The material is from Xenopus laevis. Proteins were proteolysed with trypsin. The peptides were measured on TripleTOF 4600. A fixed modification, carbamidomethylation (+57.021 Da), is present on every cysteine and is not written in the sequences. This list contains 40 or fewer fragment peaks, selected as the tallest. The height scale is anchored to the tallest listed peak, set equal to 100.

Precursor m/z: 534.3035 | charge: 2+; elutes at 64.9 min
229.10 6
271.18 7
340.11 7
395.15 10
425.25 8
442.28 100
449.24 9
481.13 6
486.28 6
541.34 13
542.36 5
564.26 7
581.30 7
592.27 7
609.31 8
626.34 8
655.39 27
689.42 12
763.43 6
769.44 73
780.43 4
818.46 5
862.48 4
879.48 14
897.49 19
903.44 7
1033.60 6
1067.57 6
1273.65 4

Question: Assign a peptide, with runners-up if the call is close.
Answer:
1. GLQNNVPGLR, high, 99%

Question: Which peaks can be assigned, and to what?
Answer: 425.25 -> y4-NH3 | 442.28 -> y4 | 449.24 -> y8++ | 541.34 -> y5 | 609.31 -> b6-NH3 | 626.34 -> b6 | 655.39 -> y6 | 769.44 -> y7 | 897.49 -> y8

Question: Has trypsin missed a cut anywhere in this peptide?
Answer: There are none.